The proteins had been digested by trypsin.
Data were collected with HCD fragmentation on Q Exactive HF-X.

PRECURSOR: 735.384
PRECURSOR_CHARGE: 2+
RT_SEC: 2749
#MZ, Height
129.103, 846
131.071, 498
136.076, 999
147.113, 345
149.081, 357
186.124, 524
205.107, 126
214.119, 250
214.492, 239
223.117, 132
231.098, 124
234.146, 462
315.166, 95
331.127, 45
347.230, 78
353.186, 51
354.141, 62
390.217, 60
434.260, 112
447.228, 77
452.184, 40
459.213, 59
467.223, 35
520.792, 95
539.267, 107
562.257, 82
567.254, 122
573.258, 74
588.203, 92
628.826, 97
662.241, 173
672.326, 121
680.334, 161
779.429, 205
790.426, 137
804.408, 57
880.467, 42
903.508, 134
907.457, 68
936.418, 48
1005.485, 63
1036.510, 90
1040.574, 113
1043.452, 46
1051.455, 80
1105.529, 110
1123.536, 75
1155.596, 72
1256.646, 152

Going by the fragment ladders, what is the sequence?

With a charge of 2+, the precursor at m/z 735.384 amounts to 1468.753 Da as a neutral molecule.

y series, reading in from the C-terminus, initial value water plus a proton (19.018):
y1 147.113: +128.095 = K
y2 234.146: +87.033 = S
y3 347.230: +113.084 = L/I
y4 434.260: +87.030 = S
y ion 790.426: +356.166 = residues not identified by this step
y ion 903.508: +113.082 = L/I
y ion 1040.574: +137.066 = H
y ion 1155.596: +115.022 = D
y ion 1256.646: +101.050 = T
Gap from the last y ion to MH+: 213.11 = a mass that would fit G + R, or N + V

b ladder from the N-terminus, baseline proton = 1.007:
b2 214.119: +213.112 = a mass that would fit G + R, or N + V
b3 315.166: +101.047 = T
b5 567.254: +252.088 = a mass that would fit D + H
b6 680.334: +113.080 = L/I
b8 907.457: +227.123 = a mass that would fit A + R, or L/I + N, or Q + V
b9 1036.510: +129.053 = E
b10 1123.536: +87.026 = S
The whole peptide (MH+ - H2O) lies 328.21 above the last b ion, matching residues not identified by this step

So far the sequence reads <gap 213.112>TDHL<gap 227.123>ESLSK, with masses in place of the unread parts. L = Leu or Ile.

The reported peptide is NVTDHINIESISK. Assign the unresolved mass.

NV weighs 213.111, for the gap of 213.112.
NI weighs 227.127, for the gap of 227.123.
The whole peptide comes to 1468.752 Da, against 1468.753 measured.

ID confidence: 0.99
Matched peaks: 129.103: y1-H2O | 147.113: y1 | 186.124: a2 | 214.119: b2 | 234.146: y2 | 315.166: b3 | 347.230: y3 | 354.141: int(TDH) | 434.260: y4 | 467.223: int(TDHI) | 520.792: y9(2+) | 567.254: b5 | 628.826: y11(2+) | 680.334: b6 | 790.426: y7 | 903.508: y8 | 907.457: b8 | 1036.510: b9 | 1040.574: y9 | 1105.529: b10-H2O | 1123.536: b10 | 1155.596: y10 | 1256.646: y11